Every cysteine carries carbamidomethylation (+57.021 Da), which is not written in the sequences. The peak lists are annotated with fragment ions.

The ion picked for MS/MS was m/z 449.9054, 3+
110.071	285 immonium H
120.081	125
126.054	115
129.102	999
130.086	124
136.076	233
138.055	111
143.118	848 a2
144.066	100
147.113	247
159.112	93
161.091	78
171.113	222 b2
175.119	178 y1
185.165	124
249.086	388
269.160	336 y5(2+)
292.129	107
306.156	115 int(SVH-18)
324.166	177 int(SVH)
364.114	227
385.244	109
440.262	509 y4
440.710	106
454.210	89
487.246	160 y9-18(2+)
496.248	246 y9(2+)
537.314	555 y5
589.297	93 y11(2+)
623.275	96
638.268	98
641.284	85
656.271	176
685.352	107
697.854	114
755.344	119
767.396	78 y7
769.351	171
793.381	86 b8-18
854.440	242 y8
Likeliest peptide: AVSVHSTEPPAPR
Confidence: secure, 99%
PTMs: none
Error: +0.1 ppm
Cleavages seen: 7 of 12
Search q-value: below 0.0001

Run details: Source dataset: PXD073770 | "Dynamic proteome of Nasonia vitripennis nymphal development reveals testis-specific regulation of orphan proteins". Sampled organism(s): Nasonia vitripennis. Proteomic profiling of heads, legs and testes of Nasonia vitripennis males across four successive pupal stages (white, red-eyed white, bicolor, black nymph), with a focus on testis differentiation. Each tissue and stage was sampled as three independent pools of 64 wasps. The peptides come from proteins digested with trypsin. Which instrument? Q Exactive HF.